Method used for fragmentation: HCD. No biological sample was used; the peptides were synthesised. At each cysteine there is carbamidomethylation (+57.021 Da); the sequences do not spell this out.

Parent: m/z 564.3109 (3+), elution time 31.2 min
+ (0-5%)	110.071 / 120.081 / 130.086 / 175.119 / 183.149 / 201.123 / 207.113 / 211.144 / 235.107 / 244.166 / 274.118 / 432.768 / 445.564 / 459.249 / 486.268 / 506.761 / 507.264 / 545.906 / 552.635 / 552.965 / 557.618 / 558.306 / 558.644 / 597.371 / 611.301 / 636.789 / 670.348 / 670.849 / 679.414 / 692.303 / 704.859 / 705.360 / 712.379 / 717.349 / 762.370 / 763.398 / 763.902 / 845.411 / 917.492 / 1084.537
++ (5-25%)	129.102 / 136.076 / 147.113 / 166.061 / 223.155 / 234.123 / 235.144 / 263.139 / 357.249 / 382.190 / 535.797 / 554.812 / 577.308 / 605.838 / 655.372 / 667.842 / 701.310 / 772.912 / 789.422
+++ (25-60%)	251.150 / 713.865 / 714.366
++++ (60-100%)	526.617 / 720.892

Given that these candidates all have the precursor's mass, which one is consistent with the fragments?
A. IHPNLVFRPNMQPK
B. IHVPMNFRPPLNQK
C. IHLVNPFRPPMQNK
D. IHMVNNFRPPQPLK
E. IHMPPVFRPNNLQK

Answer: D

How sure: 99%
Peak assignments: 110.071 H immonium, 120.081 F immonium, 129.102 y1-H2O, 130.086 y1-NH3, 147.113 y1, 183.149 internal PL-CO, 211.144 internal PL, 223.155 a2, 251.150 b2, 357.249 y3, 382.190 b3, 506.761 b8++, 507.264 b8++ isotope, 526.617 y13+++, 558.306 parent-H2O+++, 558.644 parent-H2O+++ isotope, 605.838 y10++, 655.372 y11++, 667.842 b11++, 679.414 y6, 712.379 y12-NH3++, 720.892 y12++, 763.902 b13-H2O++, 772.912 b13++, 789.422 y13++